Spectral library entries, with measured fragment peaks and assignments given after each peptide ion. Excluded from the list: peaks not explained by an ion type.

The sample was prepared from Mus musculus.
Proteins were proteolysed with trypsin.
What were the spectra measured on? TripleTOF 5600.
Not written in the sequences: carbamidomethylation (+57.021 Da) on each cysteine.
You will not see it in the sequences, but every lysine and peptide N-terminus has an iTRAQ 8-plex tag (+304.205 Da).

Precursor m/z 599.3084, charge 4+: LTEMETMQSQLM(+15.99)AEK
(101.071 94) = imm. Q
(102.055 92) = imm. E
(104.053 198) = imm. M
(198.088 92) = QS-H2O internal
(205.099 97) = TM-CO internal
(213.085 92) = TE-H2O internal
(216.098 162) = QS internal
(231.097 101) = TE internal
(233.095 115) = TM internal
(261.092 99) = EM internal
(305.211 324) = intact tag
(390.297 80) = a1
(418.293 619) = b1
(451.316 602) = y1
(501.332 335) = b2-H2O
(519.343 214) = b2
(562.352 99) = y2-H2O
(580.355 175) = y2
(630.370 125) = b3-H2O
(648.385 999) = b3
(651.396 356) = y3
(734.429 185) = y4-CH4SO
(779.426 236) = b4
(798.430 87) = y4
(847.514 129) = y5-CH4SO
(908.469 246) = b5
(991.502 96) = b6-H2O
(1009.522 91) = b6
Confidence in the match: 0.95

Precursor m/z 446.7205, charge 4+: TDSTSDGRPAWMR
(158.094 197) = y1-NH3
(175.119 369) = y1
(305.209 291) = intact tag
(355.178 169) = PAW internal
(406.258 155) = b1
(492.238 130) = y3
(521.285 395) = b2
(563.277 294) = y4
(590.304 250) = b3-H2O
(643.305 134) = y5-NH3
(660.324 999) = y5
(856.426 290) = y7-NH3
(873.448 761) = y7
(971.450 129) = y8-NH3
(988.476 231) = y8
(1075.506 391) = y9
(1176.552 164) = y10
Confidence in the match: 0.99